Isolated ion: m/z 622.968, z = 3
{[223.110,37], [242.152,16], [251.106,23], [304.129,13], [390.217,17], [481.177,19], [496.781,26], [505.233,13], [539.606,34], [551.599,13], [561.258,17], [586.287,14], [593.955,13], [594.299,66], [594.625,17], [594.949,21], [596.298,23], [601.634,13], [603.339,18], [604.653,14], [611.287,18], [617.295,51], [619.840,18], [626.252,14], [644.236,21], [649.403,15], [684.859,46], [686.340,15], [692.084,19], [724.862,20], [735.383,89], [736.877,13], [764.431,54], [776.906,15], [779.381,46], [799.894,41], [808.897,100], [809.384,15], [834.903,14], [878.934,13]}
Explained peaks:
* 223.110 = a(2)
* 251.106 = b(2)
* 481.177 = b(4)-H2O
* 539.606 = y(13)+++
* 593.955 = y(14)+++
* 601.634 = parent-CH4SO+++
* 603.339 = y(10)++
* 617.295 = parent-NH3+++
* 644.236 = b(5)-H2O
* 649.403 = y(5)
* 684.859 = y(11)++
* 735.383 = y(12)++
* 764.431 = y(6)
* 776.906 = y(13)-CH4SO++
* 799.894 = y(13)-H2O++
* 808.897 = y(13)++
Leading candidate: SYM[Oxidation]TYVDNIDNFLKK, strong
Monoisotopic mass: 1865.8870 Da
Share of listed intensity explained: 55%
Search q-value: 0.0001
Source protein: Sodium/potassium-transporting ATPase subunit beta (ATP1B1, G3MWR4)
Protein's organism: Bos taurus
Measured neutral mass: 1865.882 Da
Order taken from the database: V6-I9, N11-K15

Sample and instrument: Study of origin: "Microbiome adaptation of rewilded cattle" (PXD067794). This one is from Bos taurus. Sample details: material: feces; setting: rewilded free-ranging herd, forest and coastal foraging; extract: microbial cell protein, in-gel tryptic digest. The peptides come from proteins digested with trypsin. The peptides were measured on timsTOF Pro.